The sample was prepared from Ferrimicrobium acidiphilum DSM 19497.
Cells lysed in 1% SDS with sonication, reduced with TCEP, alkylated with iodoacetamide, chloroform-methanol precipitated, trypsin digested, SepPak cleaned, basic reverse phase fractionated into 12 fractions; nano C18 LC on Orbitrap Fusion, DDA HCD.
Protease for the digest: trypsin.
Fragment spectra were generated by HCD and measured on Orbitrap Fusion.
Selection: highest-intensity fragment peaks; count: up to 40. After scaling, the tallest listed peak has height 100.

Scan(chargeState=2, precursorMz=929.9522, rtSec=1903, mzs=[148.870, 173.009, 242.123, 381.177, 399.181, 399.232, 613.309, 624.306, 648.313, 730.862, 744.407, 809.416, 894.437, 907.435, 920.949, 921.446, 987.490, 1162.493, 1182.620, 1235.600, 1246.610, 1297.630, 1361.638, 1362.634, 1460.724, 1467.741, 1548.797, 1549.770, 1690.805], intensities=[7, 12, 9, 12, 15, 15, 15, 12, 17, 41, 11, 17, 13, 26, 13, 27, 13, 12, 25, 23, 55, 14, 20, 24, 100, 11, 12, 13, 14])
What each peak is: 744.407 (y6), 987.490 (y8 +EN), 1235.600 (y10 +TF), 1460.724 (y12 +PQ), 730.862 (y12^2), 1690.805 (y14 +TE), 894.437 (y15^2 +P), 399.181 (b4), 624.306 (b6 +PQ), 381.177 (b4-H2O), 920.949 (prec-H2O^2), 921.446 (prec-NH3^2)
ID: APTEPQTFENFEAHLK
Reliability: 90%
Could also be: -
Modified residues: none | Molecular formula: C84H123N21O27 | Calculated monoisotopic mass: 1857.8897 Da | Intensity explained: 49% | Bonds covered: 6 of 15 | Precursor neutral mass: 1857.890 Da
Apparently also in the isolation window: VDIAVDPIEGTTPTAM(ox)GR (2+, m/z 929.96): 648.313 (y6), 907.435 (y9), 1246.610 (y12), 1361.638 (y13)